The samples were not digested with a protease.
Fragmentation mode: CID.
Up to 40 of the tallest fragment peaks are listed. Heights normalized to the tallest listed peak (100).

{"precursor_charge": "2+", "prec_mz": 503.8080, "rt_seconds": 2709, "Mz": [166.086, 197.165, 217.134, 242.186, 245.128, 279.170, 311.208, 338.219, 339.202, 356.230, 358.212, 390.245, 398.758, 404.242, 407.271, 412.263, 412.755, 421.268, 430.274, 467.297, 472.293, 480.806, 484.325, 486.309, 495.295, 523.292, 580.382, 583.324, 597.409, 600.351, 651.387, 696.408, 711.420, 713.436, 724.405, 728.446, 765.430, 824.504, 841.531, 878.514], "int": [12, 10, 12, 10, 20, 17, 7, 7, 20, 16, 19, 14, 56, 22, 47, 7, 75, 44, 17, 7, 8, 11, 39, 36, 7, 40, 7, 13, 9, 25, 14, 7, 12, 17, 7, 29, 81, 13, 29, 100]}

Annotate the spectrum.
  166.09 y1
  279.17 y2
  523.29 y4
  651.39 y5
  765.43 y6
  878.51 y7
  242.19 b2
  356.23 b3
  484.33 b4
  728.45 b6
  841.53 b7
  421.27 b7++
  338.22 b3-H2O
  339.20 b3-NH3
  467.30 b4-NH3
  711.42 b6-NH3
  824.50 b7-NH3
  412.26 b7-H2O++
  412.76 b7-NH3++
  495.30 p-NH3++
  217.13 internal PF-CO
  245.13 internal PF
  358.21 internal PFL
  486.31 internal KPFL

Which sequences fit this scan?
KLNKPFLF
How sure: confident

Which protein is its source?
Calnexin (CANX, P27824), residues 134 to 141.